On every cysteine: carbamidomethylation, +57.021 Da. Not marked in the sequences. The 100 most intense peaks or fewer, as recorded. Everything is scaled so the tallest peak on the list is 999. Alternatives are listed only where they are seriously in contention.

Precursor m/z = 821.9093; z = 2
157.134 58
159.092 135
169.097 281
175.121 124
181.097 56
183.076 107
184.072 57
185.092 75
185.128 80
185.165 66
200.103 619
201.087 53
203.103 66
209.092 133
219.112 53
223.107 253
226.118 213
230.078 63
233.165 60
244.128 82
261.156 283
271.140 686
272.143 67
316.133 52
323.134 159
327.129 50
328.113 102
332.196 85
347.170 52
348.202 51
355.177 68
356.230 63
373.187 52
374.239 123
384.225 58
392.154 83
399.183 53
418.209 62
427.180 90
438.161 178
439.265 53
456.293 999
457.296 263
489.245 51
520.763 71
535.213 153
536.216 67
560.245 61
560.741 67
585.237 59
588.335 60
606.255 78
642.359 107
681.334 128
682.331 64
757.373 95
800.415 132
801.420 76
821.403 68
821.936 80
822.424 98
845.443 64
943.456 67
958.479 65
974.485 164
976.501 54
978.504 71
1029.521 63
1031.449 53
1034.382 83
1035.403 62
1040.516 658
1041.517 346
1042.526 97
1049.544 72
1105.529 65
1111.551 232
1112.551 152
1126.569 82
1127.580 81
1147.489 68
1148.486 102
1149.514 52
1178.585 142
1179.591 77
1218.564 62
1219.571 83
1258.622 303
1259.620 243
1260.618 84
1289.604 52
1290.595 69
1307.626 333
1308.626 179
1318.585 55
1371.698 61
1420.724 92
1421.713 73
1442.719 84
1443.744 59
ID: TTMPLHPTVAEELFG [0.90]
Mods: none; Formula: C74H115N17O23S; Theoretical neutral mass: 1641.8072 Da; Share of listed intensity explained: 12%; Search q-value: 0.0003; Taxon: Cupriavidus metallidurans; Measured neutral mass: 1641.804 Da
Assigned peaks: 223.107 (y2 +FG) | 203.103 (b2 +TT) | 681.334 (b6) | 978.504 (b9 +PTV) | 1049.544 (b10 +A) | 1178.585 (b11 +E) | 1307.626 (b12 +E) | 1420.724 (b13 +L) | 185.092 (b2-H2O) | 316.133 (b3-H2O) | 1179.591 (b11 iso1) | 1308.626 (b12 iso1)

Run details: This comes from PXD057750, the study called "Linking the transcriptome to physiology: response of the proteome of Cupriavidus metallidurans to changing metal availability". The sample under study is from Cupriavidus metallidurans CH34. Conditions of this sample: medium: Tris-buffered mineral salt medium with sodium gluconate. Cleavage enzyme: trypsin. The spectra come from Orbitrap Exploris 480, and fragmentation was by HCD.